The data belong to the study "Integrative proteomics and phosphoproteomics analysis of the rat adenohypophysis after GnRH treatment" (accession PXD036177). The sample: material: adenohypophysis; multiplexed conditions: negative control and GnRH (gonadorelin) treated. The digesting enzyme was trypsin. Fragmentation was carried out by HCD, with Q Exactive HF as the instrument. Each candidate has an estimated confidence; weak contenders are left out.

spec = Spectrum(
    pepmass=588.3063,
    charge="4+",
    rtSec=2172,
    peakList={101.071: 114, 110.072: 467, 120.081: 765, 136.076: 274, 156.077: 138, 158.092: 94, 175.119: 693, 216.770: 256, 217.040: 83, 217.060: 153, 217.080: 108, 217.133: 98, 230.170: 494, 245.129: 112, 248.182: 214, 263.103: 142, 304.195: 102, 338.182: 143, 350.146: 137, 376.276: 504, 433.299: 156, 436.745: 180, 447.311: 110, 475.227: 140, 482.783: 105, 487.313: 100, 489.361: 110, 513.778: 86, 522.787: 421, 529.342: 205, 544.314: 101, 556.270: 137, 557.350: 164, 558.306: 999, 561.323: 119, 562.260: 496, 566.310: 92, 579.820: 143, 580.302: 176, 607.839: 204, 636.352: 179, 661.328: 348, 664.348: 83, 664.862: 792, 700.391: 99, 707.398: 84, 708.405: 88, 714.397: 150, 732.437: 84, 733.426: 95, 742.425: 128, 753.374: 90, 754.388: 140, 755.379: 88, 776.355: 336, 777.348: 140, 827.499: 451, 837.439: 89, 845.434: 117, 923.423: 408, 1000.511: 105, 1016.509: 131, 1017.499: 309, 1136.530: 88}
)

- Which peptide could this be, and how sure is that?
  (tmt)-RGTGGVDTAAVGGVFDVSNADR, 99%

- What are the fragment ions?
  558.306 -> b_10++ | 664.862 -> b_13++ | 120.081 -> immonium F | 175.119 -> y_1 | 562.260 -> y_5 | 230.170 -> intact tag | 522.787 -> b_9++ | 923.423 -> y_8 | 661.328 -> y_6 | 776.355 -> y_7 | 607.839 -> b_11++ | 436.745 -> b_7++ | 636.352 -> b_12++ | 714.397 -> b_14++ | 263.103 -> internal FD | 475.227 -> y_4 | 217.080 -> internal DT | 158.092 -> y_1-NH3 | 1136.530 -> y_11 | 513.778 -> b_9-H2O++